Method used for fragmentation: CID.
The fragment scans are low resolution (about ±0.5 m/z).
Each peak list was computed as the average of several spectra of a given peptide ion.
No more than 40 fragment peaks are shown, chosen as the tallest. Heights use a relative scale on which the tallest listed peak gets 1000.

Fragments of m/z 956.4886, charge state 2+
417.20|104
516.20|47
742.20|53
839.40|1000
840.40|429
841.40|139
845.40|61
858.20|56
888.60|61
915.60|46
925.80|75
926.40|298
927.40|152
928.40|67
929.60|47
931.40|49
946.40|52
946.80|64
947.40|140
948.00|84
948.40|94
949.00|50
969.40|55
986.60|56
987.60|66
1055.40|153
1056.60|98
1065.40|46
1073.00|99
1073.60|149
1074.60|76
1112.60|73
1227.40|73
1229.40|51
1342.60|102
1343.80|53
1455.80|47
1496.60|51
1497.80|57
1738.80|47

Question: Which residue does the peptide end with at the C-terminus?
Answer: Arginine, i.e. R.

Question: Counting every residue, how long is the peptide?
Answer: Residue count: 16.

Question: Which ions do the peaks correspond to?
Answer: 417.20: y3 | 516.20: y4 | 742.20: y6 | 839.40: y7 | 926.40: y8 | 1112.60: y9 | 1227.40: y10 | 1342.60: y11 | 1455.80: y12 | 986.60: b8 | 1073.60: b9 | 969.40: b8-NH3 | 1055.40: b9-H2O | 947.40: precursor-H2O 2+ | 840.40: y7 isotope | 927.40: y8 isotope | 1056.60: b9-H2O isotope | 1074.60: b9 isotope

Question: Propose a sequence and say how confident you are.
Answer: LETIIDDWSPPEVLER (almost certain)

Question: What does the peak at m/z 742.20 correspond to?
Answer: Peak m/z 742.20 -> y6: the last 6 residues (PEVLER), charge 1+.

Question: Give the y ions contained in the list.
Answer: y3, y4, y6, y7, y8, y9, y10, y11 and y12.